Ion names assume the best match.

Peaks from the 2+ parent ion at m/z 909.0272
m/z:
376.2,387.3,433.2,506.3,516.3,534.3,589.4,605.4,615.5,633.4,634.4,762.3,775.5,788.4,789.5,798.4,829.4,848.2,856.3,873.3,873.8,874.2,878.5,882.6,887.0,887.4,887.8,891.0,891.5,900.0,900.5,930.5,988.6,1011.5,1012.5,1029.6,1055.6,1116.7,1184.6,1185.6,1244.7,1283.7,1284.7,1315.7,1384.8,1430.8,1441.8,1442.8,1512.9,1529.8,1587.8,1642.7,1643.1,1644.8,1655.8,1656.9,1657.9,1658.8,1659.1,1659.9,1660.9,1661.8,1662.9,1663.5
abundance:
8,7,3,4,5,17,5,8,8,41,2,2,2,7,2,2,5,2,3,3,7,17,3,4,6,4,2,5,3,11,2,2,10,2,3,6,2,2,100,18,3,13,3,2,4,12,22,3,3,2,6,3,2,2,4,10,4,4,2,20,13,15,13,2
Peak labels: 376.2 [b1], 387.3 [y3], 433.2 [b2], 506.3 [a3], 516.3 [b3-H2O], 534.3 [b3], 605.4 [a4], 615.5 [b4-H2O], 633.4 [b4], 634.4 [b4 M+1], 788.4 [y8], 789.5 [y8 M+1], 829.4 [b6], 887.4 [y9], 900.0 [p-H2O^2+], 930.5 [b7], 988.6 [y10], 1011.5 [b8-H2O], 1029.6 [b8], 1116.7 [b9], 1184.6 [y12], 1185.6 [y12 M+1], 1244.7 [b11], 1283.7 [y13], 1284.7 [y13 M+1], 1315.7 [b12], 1384.8 [y14], 1430.8 [b13], 1441.8 [y15], 1442.8 [y15 M+1], 1529.8 [b14]
Likeliest peptide: [TMTpro]-AGTVPVTVSGAADVLR, high
Formula: C73[13C]7H138N20[15N]2O25; Theoretical neutral mass: 1816.0379 Da; Backbone bonds with an ion: 12 of 15; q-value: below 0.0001; From protein: Phenazine biosynthesis protein PhzF like (KY5_2291, A0A291Q6G4); Protein positions: 112-127; Taxon: Streptomyces formicae; Neutral mass: 1816.040 Da

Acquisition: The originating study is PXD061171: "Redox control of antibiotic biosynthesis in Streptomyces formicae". Sample origin: Streptomyces formicae. Sample conditions: material: whole-cell biomass; medium: SFM agar; time: 5 days growth. For digestion, trypsin was used. Measured on Orbitrap Eclipse (CID). Low-resolution MS/MS; allow 0.5 m/z on fragment masses.